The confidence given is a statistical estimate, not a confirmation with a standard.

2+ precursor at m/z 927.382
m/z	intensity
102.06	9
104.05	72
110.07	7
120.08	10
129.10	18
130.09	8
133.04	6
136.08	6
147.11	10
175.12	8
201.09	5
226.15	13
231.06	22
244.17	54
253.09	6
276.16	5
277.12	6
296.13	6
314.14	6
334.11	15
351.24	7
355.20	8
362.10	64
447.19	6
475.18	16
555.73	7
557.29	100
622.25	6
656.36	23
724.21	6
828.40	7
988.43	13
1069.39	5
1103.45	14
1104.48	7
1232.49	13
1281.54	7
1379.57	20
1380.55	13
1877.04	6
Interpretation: DDMIFEDC(+57.02)GDVPSEPK
Estimated probability: 0.99
Lower-ranked matches: -
PTMs: carbamidomethylation on C8; Chemical formula: C77H116N18O31S2; Matched intensity: 85%; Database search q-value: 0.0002; Source protein: Sodium/potassium-transporting ATPase subunit beta-1 (ATP1B1, P05026); Taxon: Homo sapiens; Measured neutral mass: 1852.749 Da; Order not fixed by the main ion series: G9-D10, P12-E14
Peak annotations: {"imm. E": 102.06, "imm. M": 104.05, "imm. F": 120.08, "y1-H2O": 129.10, "y1-NH3": 130.09, "imm. C(cam)": 133.04, "y1": 147.11, "y2-H2O": 226.15, "b2": 231.06, "y2": 244.17, "FE internal": 277.12, "PSE-H2O internal": 296.13, "PSE internal": 314.14, "a3": 334.11, "y3-H2O": 355.20, "b3": 362.10, "a4": 447.19, "b4": 475.18, "y5": 557.29, "b5": 622.25, "y6": 656.36, "y8": 828.40, "y9": 988.43, "y10": 1103.45, "y11": 1232.49, "y12": 1379.57}

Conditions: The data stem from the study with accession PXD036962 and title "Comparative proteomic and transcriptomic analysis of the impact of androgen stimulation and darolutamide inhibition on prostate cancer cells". The analysed material came from Homo sapiens. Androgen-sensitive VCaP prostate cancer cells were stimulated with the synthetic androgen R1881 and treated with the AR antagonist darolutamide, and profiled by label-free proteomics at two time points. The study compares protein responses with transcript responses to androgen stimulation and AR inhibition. The sample: strain: VCaP; material: prostate cancer cell line. Cleavage enzyme: trypsin. Tandem mass spectra were obtained on Q Exactive Plus by means of HCD fragmentation.